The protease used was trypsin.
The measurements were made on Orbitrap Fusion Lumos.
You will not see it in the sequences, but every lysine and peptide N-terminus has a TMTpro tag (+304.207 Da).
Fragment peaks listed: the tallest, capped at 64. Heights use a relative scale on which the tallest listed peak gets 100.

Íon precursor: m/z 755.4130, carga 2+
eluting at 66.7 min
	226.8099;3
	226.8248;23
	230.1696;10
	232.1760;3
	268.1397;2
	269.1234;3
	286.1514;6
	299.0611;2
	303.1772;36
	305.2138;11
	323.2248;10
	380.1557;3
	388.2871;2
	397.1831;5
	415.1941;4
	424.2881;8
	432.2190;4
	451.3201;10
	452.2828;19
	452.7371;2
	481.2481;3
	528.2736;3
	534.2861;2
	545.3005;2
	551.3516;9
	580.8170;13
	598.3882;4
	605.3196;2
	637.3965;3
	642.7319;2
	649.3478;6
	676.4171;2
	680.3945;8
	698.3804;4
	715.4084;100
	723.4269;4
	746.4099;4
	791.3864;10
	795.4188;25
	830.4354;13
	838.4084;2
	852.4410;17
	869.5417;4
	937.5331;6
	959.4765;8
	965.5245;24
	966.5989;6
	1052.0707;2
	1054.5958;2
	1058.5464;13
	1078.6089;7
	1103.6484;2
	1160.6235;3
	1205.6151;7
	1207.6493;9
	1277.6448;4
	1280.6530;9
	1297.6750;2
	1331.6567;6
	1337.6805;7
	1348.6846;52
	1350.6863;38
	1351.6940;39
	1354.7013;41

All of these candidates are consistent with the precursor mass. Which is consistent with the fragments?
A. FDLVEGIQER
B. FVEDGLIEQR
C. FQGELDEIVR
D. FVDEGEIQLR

Result: B, FVEDGLIEQR. b and y ions with a match: 8 for A, 15 for B, 2 for C and 7 for D.

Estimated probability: 0.99
Identified fragments:
303.1772,y2
432.2190,y3
545.3005,y4
715.4084,y6
830.4354,y7
959.4765,y8
1058.5464,y9
452.2828,b1
551.3516,b2
680.3945,b3
795.4188,b4
852.4410,b5
965.5245,b6
1078.6089,b7
1207.6493,b8
286.1514,y2-17
415.1941,y3-17
528.2736,y4-17
698.3804,y6-17
424.2881,a1
937.5331,a6
746.4099,precursor-18^2
305.2138,cleaved tag